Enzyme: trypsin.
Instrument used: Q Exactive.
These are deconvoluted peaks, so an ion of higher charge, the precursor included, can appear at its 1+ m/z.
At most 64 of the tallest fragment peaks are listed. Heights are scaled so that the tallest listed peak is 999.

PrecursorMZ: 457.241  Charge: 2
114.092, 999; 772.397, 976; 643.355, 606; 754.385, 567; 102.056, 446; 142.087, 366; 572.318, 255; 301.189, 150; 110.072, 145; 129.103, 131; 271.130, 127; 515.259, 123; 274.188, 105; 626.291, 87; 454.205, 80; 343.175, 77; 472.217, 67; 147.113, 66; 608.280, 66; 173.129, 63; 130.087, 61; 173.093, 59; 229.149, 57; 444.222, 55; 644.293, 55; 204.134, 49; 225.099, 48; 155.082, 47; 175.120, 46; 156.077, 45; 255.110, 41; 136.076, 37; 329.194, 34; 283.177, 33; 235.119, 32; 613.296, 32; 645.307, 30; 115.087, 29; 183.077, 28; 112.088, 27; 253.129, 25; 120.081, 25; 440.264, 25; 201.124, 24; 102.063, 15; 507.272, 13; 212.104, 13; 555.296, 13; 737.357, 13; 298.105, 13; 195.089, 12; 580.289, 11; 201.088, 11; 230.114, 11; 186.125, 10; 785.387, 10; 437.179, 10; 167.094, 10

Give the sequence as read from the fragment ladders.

With a charge of 2+, the precursor at m/z 457.241 amounts to 912.467 Da as a neutral molecule.

y ions in order from the C-terminus, measured from water plus a proton (19.018):
y1 147.113: +128.095 = K
y2 204.134: +57.021 = G
y3 301.189: +97.055 = P
y5 572.318: +271.129 = a gap that fits D + R (order open)
y6 643.355: +71.037 = A
y7 772.397: +129.042 = E
Final y -> MH+: 141.08 = V with the terminal +42.01

b ions in order from the N-terminus, measured from a proton (1.007):
b1 142.087: +141.080 = V with the terminal +42.01
b2 271.130: +129.043 = E
b? 613.296: +342.166 = a gap that fits R + W (order open)
MH+ minus water minus the last b ion: 282.17 = a gap that this step does not resolve

Reading, N- to C-terminus: (+42.01)-VEA(271.129 Da)PGK (unresolved stretches are given as masses).

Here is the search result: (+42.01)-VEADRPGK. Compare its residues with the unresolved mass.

DR weighs 271.128, for the gap of 271.129.
Whole peptide: calculated 912.466 Da, measured 912.467.

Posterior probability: 0.99
Annotation: 102.056 is immonium E; 112.088 is immonium R-NH3; 114.092 is a1; 129.103 is y1-H2O; 130.087 is y1-NH3; 142.087 is b1; 147.113 is y1; 155.082 is internal PG; 173.093 is internal EA-CO; 183.077 is internal EA-H2O; 186.125 is y2-H2O; 201.088 is internal EA; 204.134 is y2; 229.149 is y4++; 271.130 is b2; 283.177 is y3-H2O; 301.189 is y3; 343.175 is internal ADR; 440.264 is y4-NH3; 472.217 is internal EADR; 555.296 is y5-NH3; 572.318 is y5; 613.296 is b5; 643.355 is y6; 754.385 is y7-H2O; 772.397 is y7